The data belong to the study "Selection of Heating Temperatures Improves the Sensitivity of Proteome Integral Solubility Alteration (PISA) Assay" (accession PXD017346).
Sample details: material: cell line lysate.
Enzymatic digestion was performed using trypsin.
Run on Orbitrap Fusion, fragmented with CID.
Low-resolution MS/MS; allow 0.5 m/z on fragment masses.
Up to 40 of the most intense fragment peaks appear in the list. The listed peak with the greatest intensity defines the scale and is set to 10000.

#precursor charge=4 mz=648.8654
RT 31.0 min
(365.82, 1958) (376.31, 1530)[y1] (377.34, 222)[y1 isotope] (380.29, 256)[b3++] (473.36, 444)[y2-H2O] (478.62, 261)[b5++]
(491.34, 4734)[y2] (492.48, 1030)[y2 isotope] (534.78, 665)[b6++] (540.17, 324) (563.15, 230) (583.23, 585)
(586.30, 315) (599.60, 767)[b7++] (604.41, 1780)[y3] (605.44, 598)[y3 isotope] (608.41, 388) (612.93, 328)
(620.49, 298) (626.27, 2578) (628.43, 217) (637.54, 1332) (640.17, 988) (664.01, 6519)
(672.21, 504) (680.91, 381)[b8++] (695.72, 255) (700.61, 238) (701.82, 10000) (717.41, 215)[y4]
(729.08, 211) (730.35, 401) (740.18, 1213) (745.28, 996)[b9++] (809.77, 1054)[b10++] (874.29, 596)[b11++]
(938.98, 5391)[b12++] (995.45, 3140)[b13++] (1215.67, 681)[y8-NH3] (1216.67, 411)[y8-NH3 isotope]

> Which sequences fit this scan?
1. [TMT6plex]-DGK[TMT6plex]PVIEYQEEELLDK[TMT6plex] - 99%

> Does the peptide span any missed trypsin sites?
Missed cleavages: none.

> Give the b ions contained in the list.
b3, b5, b6, b7, b8, b9, b10, b11, b12 and b13.

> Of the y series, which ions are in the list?
y1, y2, y3 and y4.